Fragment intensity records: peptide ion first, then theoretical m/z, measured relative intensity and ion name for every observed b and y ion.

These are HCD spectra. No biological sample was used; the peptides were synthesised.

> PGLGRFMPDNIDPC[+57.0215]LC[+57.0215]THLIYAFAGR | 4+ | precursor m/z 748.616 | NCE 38
155.081 46 b2+
175.119 47 y1+
232.140 12 y2+
241.148 4 b5++
268.166 9 b3+
303.178 22 y3+
314.682 6 b6++
325.187 5 b4+
380.202 15 b7++
428.729 5 b8++
450.246 29 y4+
481.288 20 b5+
486.242 24 b9++
521.283 45 y5+
524.290 9 y9++
543.263 27 b10++
560.278 7 y14+++
574.814 4 y10++
599.805 3 b11++
628.357 17 b6+
654.830 6 y11++
657.319 5 b12++
684.346 99 y6+
711.372 9 y12++
759.397 62 b7+
791.387 14 y13++
797.430 100 y7+
839.913 37 y14++
897.427 4 y15++
910.515 73 y8+
971.477 55 b9+
1047.573 44 y9+
1068.504 9 y18++
1085.520 50 b10+
1148.621 38 y10+
1198.604 5 b11+
1308.652 36 y11+
1313.631 14 b12+
1421.736 18 y12+
1581.766 4 y13+
1678.819 6 y14+

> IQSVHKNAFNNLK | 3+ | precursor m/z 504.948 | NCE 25
147.113 5 y1+
242.150 17 b2+
260.197 2 y2+
329.182 1 b3+
347.206 2 b6++
404.227 1 b7++
439.746 2 b8++
474.767 5 y8++
488.283 2 y4+
513.280 2 b9++
543.296 9 y9++
565.309 2 b5+
592.830 3 y10++
627.323 2 b11++
635.351 4 y5+
636.346 100 y11++
683.865 1 b12++
700.376 34 y12++
706.388 2 y6+
820.431 6 y7+
948.526 3 y8+

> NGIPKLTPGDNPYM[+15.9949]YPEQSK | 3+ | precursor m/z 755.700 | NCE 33
147.113 13 y1+
172.072 71 b2+
234.145 22 y2+
285.156 74 b3+
362.203 11 y3+
491.246 8 y4+
579.760 39 y9++
588.299 100 y5+
623.388 9 b6+
724.435 21 b7+
751.362 45 y6+
898.398 46 y7+
990.972 12 y17++
993.536 10 b10+
1061.461 20 y8+
1107.579 33 b11+
1158.514 21 y9+

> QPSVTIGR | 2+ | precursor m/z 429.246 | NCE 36
175.119 29 y1+
226.119 1 b2+
232.140 31 y2+
345.224 25 y3+
365.216 3 y7++
446.272 96 y4+
545.341 20 y5+
632.373 100 y6+
683.372 3 b7+
729.425 9 y7+

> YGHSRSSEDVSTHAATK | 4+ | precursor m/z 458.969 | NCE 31
147.113 28 y1+
221.092 16 b2+
248.160 22 y2+
264.150 33 y5++
319.198 16 y3+
358.190 15 y7++
390.235 51 y4+
407.725 19 y8++
481.880 33 b13+++
492.574 31 y14+++
505.559 20 b14+++
510.212 53 b9++
527.294 25 y5+
529.238 8 b15+++
538.261 49 y15+++
557.268 100 y16+++
559.747 19 b10++
603.263 13 b11++
628.341 14 y6+
653.787 9 b12++
715.373 23 y7+
738.358 14 y14++